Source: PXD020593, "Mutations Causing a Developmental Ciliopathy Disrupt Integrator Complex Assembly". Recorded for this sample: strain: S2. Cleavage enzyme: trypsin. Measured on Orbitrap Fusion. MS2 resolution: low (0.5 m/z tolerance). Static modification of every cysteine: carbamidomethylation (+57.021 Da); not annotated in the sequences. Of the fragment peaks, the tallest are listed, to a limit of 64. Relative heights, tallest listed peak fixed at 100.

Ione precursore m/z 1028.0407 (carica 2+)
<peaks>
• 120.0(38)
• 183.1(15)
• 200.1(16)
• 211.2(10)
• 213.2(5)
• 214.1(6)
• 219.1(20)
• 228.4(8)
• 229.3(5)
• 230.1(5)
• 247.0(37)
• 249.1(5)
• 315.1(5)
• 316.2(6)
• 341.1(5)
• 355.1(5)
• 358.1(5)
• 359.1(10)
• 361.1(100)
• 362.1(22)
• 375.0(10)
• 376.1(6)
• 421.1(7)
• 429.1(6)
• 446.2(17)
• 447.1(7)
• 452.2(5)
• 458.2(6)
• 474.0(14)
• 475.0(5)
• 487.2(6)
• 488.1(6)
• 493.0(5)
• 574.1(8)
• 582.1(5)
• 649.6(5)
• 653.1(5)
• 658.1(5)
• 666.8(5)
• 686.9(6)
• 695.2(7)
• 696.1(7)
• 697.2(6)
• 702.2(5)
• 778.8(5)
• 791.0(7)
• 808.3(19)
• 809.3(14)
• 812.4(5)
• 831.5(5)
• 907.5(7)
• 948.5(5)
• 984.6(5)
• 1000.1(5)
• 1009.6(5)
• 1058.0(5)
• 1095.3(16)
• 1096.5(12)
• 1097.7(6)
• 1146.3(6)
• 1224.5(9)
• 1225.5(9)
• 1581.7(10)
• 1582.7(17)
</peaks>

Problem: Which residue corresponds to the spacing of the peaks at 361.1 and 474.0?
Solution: The two peaks differ by 112.9; this matches leucine or isoleucine (L/I), residue mass 113.1.

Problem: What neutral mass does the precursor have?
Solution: First m/z − 1.00728, then × 2: 2054.067 Da.

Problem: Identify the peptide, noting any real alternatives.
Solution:
1) FVNLPIFESTVLNCFVR (secure)

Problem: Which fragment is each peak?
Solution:
ion	m/z
y3	421.1
y5	695.2
y6	808.3
y7	907.5
y9	1095.3
y10	1224.5
y13	1581.7
b2	247.0
b3	361.1
b4	474.0
a2	219.1
a4	446.2
b3 13C	362.1
b4 13C	475.0
y9 13C	1096.5

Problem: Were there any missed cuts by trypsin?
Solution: Count: 0.